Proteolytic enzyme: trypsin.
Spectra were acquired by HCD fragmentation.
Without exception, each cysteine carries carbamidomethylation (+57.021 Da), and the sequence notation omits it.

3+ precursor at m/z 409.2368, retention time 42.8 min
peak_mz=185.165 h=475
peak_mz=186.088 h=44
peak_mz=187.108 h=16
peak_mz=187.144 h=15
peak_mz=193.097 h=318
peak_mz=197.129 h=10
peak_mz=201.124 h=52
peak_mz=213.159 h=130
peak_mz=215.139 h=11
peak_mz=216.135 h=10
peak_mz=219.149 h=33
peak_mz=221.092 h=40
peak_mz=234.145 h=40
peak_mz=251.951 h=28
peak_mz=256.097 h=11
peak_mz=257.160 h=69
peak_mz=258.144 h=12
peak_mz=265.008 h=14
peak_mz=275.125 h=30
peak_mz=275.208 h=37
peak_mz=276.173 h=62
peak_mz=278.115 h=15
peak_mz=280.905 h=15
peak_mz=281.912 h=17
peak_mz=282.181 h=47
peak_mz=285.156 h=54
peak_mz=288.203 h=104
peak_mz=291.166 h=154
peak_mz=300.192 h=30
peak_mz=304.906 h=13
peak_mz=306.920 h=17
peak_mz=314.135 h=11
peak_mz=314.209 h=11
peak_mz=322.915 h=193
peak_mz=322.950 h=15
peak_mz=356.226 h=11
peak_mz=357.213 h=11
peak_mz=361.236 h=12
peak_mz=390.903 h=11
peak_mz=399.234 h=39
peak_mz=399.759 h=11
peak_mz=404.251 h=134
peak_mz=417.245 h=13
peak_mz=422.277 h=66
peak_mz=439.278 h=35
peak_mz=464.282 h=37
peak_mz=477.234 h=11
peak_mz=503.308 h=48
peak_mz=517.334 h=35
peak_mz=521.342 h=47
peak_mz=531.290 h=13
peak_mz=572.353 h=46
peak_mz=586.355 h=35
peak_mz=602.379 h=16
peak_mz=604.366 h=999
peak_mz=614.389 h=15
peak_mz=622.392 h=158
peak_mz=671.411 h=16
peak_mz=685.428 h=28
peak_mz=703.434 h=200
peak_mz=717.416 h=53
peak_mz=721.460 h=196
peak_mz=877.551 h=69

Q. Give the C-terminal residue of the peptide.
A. Lysine (K)

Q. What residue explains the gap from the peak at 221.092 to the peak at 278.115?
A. The gap comes to 57.023. The residue that fits is glycine (G), residue mass 57.021.

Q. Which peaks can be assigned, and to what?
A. y2 (275.208); y3 (422.277); y4 (521.342); y5 (622.392); y6 (721.460); y6++ (361.236); y8 (877.551); y8++ (439.278); y10++ (503.308); b2 (221.092); b3 (278.115); b11-H2O++ (531.290); a2 (193.097); int(GAG) (186.088); int(VVT-H2O) (282.181); int(GAGV) (285.156); int(VVT) (300.192); int(GVVT) (357.213)

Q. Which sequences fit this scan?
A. GYGAGVVTVFKK (prob. 99%)

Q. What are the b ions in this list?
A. b2 and b3.